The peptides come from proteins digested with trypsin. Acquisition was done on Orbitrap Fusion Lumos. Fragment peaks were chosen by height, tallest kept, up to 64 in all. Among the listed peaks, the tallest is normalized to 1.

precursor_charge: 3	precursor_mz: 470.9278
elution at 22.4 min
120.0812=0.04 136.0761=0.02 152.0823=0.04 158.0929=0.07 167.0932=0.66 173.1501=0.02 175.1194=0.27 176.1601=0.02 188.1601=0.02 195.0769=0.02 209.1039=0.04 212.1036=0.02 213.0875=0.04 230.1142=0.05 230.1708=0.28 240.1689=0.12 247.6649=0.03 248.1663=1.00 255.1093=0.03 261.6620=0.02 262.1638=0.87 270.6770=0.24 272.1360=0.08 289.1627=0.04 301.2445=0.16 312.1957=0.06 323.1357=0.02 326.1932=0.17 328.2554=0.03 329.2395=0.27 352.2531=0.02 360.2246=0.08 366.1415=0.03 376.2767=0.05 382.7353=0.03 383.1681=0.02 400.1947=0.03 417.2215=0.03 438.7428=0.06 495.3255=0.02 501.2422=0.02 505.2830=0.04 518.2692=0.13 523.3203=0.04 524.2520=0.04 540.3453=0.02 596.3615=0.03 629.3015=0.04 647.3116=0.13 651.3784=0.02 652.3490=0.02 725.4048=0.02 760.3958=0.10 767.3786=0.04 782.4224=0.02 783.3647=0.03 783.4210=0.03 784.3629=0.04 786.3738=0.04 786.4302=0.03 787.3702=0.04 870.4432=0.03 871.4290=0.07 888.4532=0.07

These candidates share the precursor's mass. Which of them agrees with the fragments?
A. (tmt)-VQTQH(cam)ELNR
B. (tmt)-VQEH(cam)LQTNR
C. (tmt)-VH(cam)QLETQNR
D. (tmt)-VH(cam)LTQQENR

(C)
Matching the b and y ions to the spectrum gives 3 for A, 4 for B, 13 for C and 6 for D.

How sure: highly likely
Peak assignments:
y1+: 175.1194
y2+: 289.1627
y3+: 417.2215
y4+: 518.2692
y5+: 647.3116
y6+: 760.3958
y7+: 888.4532
b1+: 329.2395
b2+: 523.3203
b2++: 262.1638
b3+: 651.3784
b3++: 326.1932
b4++: 382.7353
y1-NH3+: 158.0929
y2-NH3+: 272.1360
y3-NH3+: 400.1947
y4-NH3+: 501.2422
y5-H2O+: 629.3015
y7-H2O+: 870.4432
y7-NH3+: 871.4290
b5-NH3++: 438.7428
a1+: 301.2445
a2+: 495.3255
int. TQ-H2O: 212.1036
int. TQ: 230.1142
intact tag: 230.1708